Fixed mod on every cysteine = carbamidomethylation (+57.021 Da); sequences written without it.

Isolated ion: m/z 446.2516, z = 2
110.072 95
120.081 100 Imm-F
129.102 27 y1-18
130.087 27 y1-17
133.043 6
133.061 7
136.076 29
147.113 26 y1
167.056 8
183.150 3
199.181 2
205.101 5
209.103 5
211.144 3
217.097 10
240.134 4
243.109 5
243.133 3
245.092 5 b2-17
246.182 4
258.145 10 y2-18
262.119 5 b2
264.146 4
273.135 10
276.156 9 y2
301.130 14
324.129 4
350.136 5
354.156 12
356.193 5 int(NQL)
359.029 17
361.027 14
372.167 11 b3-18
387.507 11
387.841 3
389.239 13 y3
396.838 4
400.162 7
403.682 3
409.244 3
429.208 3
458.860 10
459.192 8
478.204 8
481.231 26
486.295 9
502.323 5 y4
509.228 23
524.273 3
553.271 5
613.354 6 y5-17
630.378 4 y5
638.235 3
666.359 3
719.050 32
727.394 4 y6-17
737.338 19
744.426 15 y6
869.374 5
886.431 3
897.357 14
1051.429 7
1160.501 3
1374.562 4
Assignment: FNQLLEK 0.99
PTMs: none
Molecular formula: C41H66N10O12
Precursor mass error: +2.8 ppm
Backbone bonds with an ion: 6 of 6
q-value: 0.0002
Protein match: Uncharacterized protein (TPE_1133, S6A8D3)
Residues: 266-272
Precursor neutral mass: 890.489 Da
Residues the ladder does not order: none
Another precursor seems to contribute: HYAHIDCPGHADYVK (4+), giving y2 246.182, b2 301.130, y3 409.244, b4 509.228, y4 524.273, b6 737.338, b12 1374.562

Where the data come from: Conditions of this sample: organism: Treponema pedis; material: cell pellet. Digest: trypsin. Spectra from Q Exactive.